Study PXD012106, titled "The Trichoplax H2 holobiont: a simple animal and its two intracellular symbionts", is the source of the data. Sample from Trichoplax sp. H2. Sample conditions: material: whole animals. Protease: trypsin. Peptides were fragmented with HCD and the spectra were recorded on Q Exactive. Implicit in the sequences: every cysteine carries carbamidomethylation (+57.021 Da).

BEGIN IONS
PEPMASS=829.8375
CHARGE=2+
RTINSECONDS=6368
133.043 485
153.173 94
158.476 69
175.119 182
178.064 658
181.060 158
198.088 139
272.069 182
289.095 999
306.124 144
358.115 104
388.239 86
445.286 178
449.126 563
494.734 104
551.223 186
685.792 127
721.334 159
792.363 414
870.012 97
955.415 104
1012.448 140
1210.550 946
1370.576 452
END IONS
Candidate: CQCPTGYAGLSCER
ID confidence: 99%
Lower-ranked matches: nothing close
Modified residues: only the fixed ones | Backbone bonds with an ion: 7 of 13 | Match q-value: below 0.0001 | Observed mass: 1657.660 Da | Residues the ladder does not order: C1-Q2, P4-T5, G6-Y7, G9-L10, S11-E13
Peak assignments: b2 (289.095); y11 (1210.550); b3 (449.126); a1 (133.043); y12 (1370.576); y7 (792.363); y4 (551.223); b2-NH3 (272.069); y1 (175.119); y6 (721.334); y9 (1012.448); y12++ (685.792)